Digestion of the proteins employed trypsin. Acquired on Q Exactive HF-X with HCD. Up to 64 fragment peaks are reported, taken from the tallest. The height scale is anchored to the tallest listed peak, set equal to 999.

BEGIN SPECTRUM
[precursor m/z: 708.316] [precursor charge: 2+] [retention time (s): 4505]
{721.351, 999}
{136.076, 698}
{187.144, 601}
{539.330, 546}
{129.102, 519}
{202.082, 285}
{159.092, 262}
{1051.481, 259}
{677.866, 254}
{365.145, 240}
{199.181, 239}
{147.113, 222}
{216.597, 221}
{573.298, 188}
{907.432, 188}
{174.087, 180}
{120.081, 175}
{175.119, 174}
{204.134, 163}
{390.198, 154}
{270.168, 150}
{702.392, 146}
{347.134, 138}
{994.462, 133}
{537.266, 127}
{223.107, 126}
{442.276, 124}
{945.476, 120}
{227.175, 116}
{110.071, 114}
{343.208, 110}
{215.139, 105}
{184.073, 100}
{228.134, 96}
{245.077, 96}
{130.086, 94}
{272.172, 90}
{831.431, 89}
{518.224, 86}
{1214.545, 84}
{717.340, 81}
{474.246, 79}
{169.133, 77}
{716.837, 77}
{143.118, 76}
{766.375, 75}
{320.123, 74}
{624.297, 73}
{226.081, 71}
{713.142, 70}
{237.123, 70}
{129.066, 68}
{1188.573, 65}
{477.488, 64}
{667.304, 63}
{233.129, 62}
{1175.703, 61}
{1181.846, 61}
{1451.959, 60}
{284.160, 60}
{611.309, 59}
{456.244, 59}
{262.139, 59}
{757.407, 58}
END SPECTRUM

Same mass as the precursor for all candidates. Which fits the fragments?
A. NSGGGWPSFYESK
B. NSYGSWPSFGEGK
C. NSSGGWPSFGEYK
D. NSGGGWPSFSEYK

B
b and y ions matched in the spectrum: 3 for A, 12 for B, 3 for C and 3 for D.

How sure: 0.99
Labelled peaks:
y1+ +K	147.113
y2+ +G	204.134
y4+ +GE	390.198
y5+ +F	537.266
y6+ +S	624.297
y7+ +P	721.351
y8+ +W	907.432
y9+ +S	994.462
y10+ +G	1051.481
y11+ +Y	1214.545
b2+ +NS	202.082
b3+ +Y	365.145
y1-H2O+	129.102
y1-NH3+	130.086
b2-H2O+	184.073
b3-H2O+	347.134
a2+	174.087
int PSFGE	518.224
imm F	120.081
imm Y	136.076
imm W	159.092